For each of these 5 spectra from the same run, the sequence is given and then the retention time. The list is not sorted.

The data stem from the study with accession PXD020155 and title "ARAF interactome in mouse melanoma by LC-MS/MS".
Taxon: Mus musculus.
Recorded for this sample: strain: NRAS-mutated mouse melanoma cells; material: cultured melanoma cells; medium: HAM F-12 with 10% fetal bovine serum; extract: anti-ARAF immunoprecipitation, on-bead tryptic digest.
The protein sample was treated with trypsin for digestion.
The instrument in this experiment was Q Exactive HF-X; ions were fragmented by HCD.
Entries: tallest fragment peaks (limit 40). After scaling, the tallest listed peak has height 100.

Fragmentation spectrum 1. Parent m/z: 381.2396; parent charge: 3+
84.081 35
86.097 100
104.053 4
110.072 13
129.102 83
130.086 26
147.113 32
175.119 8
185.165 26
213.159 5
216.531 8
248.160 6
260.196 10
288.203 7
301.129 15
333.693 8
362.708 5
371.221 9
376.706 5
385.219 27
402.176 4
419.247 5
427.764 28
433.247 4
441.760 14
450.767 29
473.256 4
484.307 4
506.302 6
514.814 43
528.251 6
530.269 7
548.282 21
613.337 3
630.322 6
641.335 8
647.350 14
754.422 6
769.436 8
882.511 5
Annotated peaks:
- 147.11: y1
- 260.20: y2
- 450.77: y7^2
- 514.81: y8^2
- 769.44: b6
- 385.22: b6^2
- 882.51: b7
- 441.76: b7^2
- 129.10: y1-18
- 130.09: y1-17
- 506.30: y8-17^2
- 376.71: b6-17^2
- 433.25: b7-17^2
- 528.25: internal ERQN
- 84.08: imm K-17
- 86.10: imm L/I
Potential peptides:
- LKERQNLLK [secure]
RT: 21.7 min

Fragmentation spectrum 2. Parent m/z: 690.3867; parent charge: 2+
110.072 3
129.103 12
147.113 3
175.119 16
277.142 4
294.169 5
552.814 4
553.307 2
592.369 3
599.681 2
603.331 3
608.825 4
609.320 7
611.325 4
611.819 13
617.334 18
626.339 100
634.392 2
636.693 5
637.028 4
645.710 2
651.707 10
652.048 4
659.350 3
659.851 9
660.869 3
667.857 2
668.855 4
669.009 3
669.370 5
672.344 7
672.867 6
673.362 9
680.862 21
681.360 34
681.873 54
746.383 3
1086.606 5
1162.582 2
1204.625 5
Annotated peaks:
- 147.11: y1
- 609.32: y5
- 746.38: y6
- 1086.61: y9
- 294.17: b2
- 634.39: b5
- 552.81: b9^2
- 617.33: b10^2
- 129.10: y1-18
- 277.14: b2-17
- 608.83: b10-17^2
- 681.87: prec-17^2
- 110.07: imm H
Potential peptides:
- HRLARHGLYEK [secure]
RT: 18.4 min

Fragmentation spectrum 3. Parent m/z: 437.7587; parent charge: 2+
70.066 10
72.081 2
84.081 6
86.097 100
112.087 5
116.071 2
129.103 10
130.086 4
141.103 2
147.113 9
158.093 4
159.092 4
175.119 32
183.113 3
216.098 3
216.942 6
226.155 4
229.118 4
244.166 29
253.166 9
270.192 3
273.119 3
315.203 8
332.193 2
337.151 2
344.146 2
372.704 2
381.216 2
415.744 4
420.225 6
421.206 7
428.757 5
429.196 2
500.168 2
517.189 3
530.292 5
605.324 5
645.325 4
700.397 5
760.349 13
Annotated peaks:
- 175.12: y1
- 605.32: y5
- 381.22: y6^2
- 270.19: b2
- 700.40: b6
- 158.09: y1-17
- 273.12: y2-17
- 372.70: y6-17^2
- 253.17: b2-17
- 428.76: prec-18^2
- 229.12: internal ID
- 86.10: imm L/I
- 112.09: imm R-17
Potential peptides:
- LRTTIDR [probable]
RT: 21.9 min

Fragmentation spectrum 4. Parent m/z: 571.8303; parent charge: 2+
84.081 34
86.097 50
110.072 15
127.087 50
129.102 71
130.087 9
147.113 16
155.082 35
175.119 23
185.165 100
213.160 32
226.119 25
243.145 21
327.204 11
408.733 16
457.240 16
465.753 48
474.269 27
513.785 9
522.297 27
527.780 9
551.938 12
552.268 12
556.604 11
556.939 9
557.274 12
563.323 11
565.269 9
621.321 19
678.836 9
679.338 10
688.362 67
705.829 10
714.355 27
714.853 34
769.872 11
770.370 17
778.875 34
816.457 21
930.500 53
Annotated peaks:
- 175.12: y1
- 474.27: y4
- 688.36: y6
- 816.46: y7
- 408.73: y7^2
- 930.50: y8
- 465.75: y8^2
- 522.30: y9^2
- 213.16: b2
- 327.20: b3
- 457.24: y4-17
- 513.79: y9-17^2
- 185.17: a2
- 243.15: internal NK
- 84.08: imm K-17
- 86.10: imm L/I
Potential peptides:
- VINKDVGIER [secure]
RT: 27.2 min

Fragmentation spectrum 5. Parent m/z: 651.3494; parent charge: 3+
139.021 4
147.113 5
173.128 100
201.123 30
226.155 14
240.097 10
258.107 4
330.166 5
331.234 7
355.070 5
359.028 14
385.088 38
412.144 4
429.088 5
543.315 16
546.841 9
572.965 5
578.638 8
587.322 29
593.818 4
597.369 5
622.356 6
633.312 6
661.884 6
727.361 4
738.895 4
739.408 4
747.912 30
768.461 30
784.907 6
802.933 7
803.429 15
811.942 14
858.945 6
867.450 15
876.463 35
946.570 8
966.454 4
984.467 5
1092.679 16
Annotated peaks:
- 147.11: y1
- 331.23: y3
- 543.32: y5
- 768.46: y7
- 1092.68: y10
- 546.84: y10^2
- 597.37: y11^2
- 661.88: y12^2
- 747.91: y14^2
- 811.94: y15^2
- 876.46: y16^2
- 201.12: b2
- 330.17: b3
- 802.93: y15-18^2
- 803.43: y15-17^2
- 867.45: y16-18^2
- 173.13: a2
- 226.16: internal PK
- 240.10: internal EQ-18
- 258.11: internal EQ
- 622.36: internal PKPDAL
Potential peptides:
- SLEQGDETPKVPKPDALK [secure]
RT: 41.8 min